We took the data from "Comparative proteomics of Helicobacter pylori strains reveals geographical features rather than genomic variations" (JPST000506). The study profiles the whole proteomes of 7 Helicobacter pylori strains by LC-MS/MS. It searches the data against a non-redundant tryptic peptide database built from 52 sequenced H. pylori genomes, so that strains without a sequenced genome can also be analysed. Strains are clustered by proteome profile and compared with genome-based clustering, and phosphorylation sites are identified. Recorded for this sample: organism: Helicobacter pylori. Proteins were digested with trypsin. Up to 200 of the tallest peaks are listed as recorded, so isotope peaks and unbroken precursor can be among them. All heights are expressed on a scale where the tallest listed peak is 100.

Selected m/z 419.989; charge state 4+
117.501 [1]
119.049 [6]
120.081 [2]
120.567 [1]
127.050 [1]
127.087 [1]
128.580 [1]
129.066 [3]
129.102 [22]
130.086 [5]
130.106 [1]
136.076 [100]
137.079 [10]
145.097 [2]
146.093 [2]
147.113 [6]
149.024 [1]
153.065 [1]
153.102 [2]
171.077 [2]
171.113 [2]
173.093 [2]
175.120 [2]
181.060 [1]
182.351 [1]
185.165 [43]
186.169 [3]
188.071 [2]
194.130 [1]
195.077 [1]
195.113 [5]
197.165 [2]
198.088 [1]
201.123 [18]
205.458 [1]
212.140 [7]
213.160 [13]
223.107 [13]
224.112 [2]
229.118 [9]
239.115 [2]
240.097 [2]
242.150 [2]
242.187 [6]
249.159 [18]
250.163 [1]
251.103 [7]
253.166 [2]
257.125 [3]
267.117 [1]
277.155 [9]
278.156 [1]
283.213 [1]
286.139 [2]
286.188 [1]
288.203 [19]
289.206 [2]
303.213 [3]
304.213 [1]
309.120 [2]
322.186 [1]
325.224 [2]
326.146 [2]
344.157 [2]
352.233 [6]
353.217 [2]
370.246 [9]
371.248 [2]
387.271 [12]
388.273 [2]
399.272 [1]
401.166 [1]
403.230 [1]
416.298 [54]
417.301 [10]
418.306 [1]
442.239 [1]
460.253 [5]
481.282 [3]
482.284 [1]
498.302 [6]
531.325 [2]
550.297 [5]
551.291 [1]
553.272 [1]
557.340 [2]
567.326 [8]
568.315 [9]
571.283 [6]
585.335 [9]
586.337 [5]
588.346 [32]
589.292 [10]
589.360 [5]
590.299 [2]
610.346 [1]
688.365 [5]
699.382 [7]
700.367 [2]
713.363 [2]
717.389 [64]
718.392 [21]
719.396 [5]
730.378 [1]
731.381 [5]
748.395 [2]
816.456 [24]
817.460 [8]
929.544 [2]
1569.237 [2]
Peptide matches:
1. KIQQSYLVEGDLRK [high]
Modified residues: none
Calculated monoisotopic mass: 1675.9257 Da
Matched intensity: 79%
Cleavages seen: 12 of 13
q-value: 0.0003
Protein match: Small ribosomal subunit protein uS13 (rpsM, P56020)
Position in protein: 59-72
Protein's organism: Helicobacter pylori
Assignments: y1-H2O 129.102 | y1-NH3 130.086 | y1-H2O isotope 130.106 | imm. Y 136.076 | imm. Y isotope 137.079 | y1 147.113 | int LV-CO 185.165 | int LV-CO isotope 186.169 | int VE-CO 201.123 | int LV 213.160 | int SY-CO 223.107 | int SY-CO isotope 224.112 | int VE 229.118 | int IQ 242.150 | b2 242.187 | int YL-CO 249.159 | int YL-CO isotope 250.163 | int SY 251.103 | int QQ 257.125 | int YL 277.155 | int YL isotope 278.156 | int VEG 286.139 | y2-NH3 286.188 | y2 303.213 | y2 isotope 304.213 | int QQS-H2O 326.146 | int QQS 344.157 | b3-H2O 352.233 | b3-NH3 353.217 | b3 370.246 | b3 isotope 371.248 | y3-NH3 399.272 | int VEGD 401.166 | y3 416.298 | y3 isotope 417.301 | y3 2nd isotope 418.306 | int GDLR 442.239 | b4-NH3 481.282 | b4-NH3 isotope 482.284 | b4 498.302 | y4 531.325 | a5 557.340 | b5-H2O 567.326 | b5 585.335 | b5 isotope 586.337 | y5 588.346 | y6-H2O 699.382 | y6-NH3 700.367 | y6 717.389 | y6 isotope 718.392 | y6 2nd isotope 719.396 | b6 748.395 | y7 816.456 | y7 isotope 817.460 | y8 929.544